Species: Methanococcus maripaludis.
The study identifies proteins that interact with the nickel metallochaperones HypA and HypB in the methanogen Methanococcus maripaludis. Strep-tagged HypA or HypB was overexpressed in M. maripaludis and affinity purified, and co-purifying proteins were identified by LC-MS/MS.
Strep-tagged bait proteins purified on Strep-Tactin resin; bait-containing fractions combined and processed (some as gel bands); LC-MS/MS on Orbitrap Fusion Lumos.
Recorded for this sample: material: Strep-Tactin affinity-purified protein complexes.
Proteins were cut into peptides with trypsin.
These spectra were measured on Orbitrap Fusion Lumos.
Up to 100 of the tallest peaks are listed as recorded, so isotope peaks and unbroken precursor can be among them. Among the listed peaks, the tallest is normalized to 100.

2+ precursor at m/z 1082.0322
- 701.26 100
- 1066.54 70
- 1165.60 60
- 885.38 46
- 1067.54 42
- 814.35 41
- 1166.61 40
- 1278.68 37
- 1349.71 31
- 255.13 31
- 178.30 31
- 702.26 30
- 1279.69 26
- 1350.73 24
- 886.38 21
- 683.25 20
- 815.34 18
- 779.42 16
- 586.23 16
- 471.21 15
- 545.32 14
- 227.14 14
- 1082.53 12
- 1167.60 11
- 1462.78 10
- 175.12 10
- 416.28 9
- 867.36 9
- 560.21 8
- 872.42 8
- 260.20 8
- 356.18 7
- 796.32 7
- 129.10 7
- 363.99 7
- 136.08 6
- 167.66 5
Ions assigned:
m/z 701.26: b6
m/z 1066.54: y10
m/z 1165.60: y11
m/z 885.38: b8
m/z 1067.54: y10 iso1
m/z 814.35: b7
m/z 1166.61: y11 iso1
m/z 1278.68: y12
m/z 1349.71: y13
m/z 255.13: b2
m/z 702.26: b6 iso1
m/z 1279.69: y12 iso1
m/z 1350.73: y13 iso1
m/z 886.38: b8 iso1
m/z 683.25: b6-H2O
m/z 815.34: b7 iso1
m/z 779.42: y7
m/z 586.23: b5
m/z 471.21: b4
m/z 545.32: y5
m/z 227.14: a2
m/z 416.28: y4
m/z 867.36: b8-H2O
m/z 260.20: y2
m/z 356.18: b3
m/z 796.32: b7-H2O
m/z 129.10: y1-H2O
m/z 136.08: imm. Y
Call: [Delta:H(2)C(2)]-LDTDDDLAIVGTEAYEGVIK
Assignment confidence: 0.90
Theoretical neutral mass: 2162.0631 Da | Error: -6.1 ppm | Cleavages seen: 13 of 19 | Protein match: S-layer protein (slp, Q6M088) | Location: 263-282 | Protein's organism: Methanococcus maripaludis | Measured neutral mass: 2162.050 Da